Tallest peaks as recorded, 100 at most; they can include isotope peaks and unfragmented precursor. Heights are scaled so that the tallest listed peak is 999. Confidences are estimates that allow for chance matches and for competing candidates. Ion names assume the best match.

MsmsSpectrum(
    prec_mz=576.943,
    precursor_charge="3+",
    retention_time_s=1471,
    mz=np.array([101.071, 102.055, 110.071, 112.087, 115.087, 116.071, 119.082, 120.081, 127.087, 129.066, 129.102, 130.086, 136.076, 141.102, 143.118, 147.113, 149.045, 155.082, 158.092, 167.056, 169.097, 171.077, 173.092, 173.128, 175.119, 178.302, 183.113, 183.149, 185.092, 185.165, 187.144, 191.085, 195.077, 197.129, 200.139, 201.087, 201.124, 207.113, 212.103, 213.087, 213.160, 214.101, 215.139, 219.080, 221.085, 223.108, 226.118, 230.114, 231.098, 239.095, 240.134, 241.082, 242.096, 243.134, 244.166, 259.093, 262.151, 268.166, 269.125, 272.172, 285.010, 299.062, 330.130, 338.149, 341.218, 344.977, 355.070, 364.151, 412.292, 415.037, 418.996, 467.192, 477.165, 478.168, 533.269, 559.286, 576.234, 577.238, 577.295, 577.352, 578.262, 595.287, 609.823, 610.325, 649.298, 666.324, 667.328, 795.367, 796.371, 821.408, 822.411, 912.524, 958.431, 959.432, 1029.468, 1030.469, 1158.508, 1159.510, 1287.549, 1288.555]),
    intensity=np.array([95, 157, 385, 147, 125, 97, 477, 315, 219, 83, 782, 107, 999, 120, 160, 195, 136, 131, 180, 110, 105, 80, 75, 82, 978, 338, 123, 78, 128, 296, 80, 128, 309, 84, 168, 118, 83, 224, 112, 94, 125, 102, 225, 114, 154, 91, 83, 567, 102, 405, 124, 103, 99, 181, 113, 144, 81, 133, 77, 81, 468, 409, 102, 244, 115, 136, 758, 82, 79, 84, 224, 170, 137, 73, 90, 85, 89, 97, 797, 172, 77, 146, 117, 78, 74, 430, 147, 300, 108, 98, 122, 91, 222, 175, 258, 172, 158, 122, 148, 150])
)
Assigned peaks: y1 +R = 175.119, y2 +M(+31.99) = 338.149, y3 +E = 467.192, y4 +K = 595.287, y5 +A = 666.324, y6 +E = 795.367, y7 +Y = 958.431, y8 +A = 1029.468, y9 +E = 1158.508, y10 +E = 1287.549, b2 +TQ = 230.114, y1-17 = 158.092, y5-17 = 649.298, b2-18 = 212.103, b2-17 = 213.087, internal EEA = 330.130, internal QVI = 341.218, internal EAY = 364.151, imm. Q = 101.071, imm. E = 102.055, imm. R-17 = 112.087, imm. Y = 136.076, y5+i = 667.328, y6+i = 796.371, y7+i = 959.432, y8+i = 1030.469, y9+i = 1159.510, y10+i = 1288.555
Sequence: TQVIEEAYEAKEM(+31.99)R (fairly confident, 90%)
Modifications: dioxidation on M13
Calculated monoisotopic mass: 1727.8036 Da
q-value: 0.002
Precursor neutral mass: 1727.807 Da

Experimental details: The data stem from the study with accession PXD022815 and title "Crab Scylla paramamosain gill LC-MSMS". Sample from Scylla paramamosain. The proteins had been digested by trypsin. Spectra were recorded on Orbitrap Fusion Lumos using HCD fragmentation.